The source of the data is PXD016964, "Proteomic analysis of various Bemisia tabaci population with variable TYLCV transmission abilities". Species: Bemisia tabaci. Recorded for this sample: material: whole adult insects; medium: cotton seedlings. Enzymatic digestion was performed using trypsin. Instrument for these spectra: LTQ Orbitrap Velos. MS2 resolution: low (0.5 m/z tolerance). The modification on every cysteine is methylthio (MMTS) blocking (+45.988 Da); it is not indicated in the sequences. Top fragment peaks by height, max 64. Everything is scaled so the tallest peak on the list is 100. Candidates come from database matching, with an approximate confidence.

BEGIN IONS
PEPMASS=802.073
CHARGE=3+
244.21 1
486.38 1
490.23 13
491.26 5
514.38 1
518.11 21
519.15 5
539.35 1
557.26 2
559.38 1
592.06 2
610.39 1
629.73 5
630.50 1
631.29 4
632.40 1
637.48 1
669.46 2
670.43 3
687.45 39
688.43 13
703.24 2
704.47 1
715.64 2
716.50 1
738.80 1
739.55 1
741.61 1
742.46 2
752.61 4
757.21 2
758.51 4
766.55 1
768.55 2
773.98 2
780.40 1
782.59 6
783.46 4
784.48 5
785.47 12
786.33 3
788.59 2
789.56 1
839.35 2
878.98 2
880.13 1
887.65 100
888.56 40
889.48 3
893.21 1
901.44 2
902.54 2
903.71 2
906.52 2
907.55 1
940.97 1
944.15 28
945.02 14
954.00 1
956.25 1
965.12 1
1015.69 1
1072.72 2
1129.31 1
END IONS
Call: [Gln->pyro-Glu]-QYGWLPISAMHHVADLLNMPK
Match confidence: secure, 99%
Other candidates: none
Modifications: cyclisation to pyroglutamate on the N-terminus; Matched intensity: 47%; Backbone bonds with an ion: 4 of 20; Protein: Thioredoxin-like protein (tlp, A0A2H4GDD2); Species: Bemisia tabaci; Stretches of unproven order: Q1-W4, P6-I7, S8-V13, A14-K21
Fragment assignments:
| m/z | ion |
|---|---|
| 887.65 | y16^2 |
| 944.15 | y17^2 |
| 518.11 | b4 |
| 490.23 | a4 |
| 782.59 | y14^2 |
| 519.15 | b4 M+1 |
| 631.29 | b5 |
| 752.61 | b13^2 |
| 592.06 | y16^3 |
| 632.40 | b5 M+1 |